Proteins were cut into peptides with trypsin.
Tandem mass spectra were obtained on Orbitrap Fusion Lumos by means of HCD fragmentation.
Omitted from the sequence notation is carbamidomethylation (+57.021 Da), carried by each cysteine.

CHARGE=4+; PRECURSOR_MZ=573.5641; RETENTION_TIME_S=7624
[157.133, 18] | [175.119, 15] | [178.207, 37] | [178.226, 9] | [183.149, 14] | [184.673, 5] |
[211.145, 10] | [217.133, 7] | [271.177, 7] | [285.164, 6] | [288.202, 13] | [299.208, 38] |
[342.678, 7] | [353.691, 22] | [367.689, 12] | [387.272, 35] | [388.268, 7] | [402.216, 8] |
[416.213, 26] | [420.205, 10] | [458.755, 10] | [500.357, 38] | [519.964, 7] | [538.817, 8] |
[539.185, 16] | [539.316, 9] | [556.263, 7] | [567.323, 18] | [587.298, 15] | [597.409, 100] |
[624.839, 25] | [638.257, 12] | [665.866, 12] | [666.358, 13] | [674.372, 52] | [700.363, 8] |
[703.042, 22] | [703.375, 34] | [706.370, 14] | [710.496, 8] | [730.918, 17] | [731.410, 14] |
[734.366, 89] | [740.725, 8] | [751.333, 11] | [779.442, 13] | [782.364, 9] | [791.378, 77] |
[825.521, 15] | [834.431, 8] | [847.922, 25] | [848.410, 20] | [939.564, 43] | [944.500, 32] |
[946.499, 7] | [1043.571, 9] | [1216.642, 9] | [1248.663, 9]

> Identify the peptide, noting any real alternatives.
* ALMRDFPLVDGHNDLPLVLR, confident

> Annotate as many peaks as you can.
{"157.133": "a2", "175.119": "y1", "183.149": "internal-PL-CO", "211.145": "internal-PL", "271.177": "y2-NH3", "288.202": "y2", "299.208": "y5(2+)", "367.689": "b6(2+)", "387.272": "y3", "416.213": "b7(2+)", "500.357": "y4", "519.964": "y14(3+)", "538.817": "y9(2+)", "539.316": "y9(2+)+i", "567.323": "y10(2+)", "587.298": "b5", "597.409": "y5", "624.839": "y11(2+)", "665.866": "y12-NH3(2+)", "674.372": "y12(2+)", "703.042": "y18(3+)", "703.375": "y18(3+)+i", "706.370": "a6", "710.496": "y6", "730.918": "y13(2+)", "734.366": "b6", "779.442": "y14(2+)", "791.378": "b14(2+)", "825.521": "y7", "847.922": "b15(2+)", "939.564": "y8", "944.500": "b8", "1043.571": "b9", "1248.663": "y11"}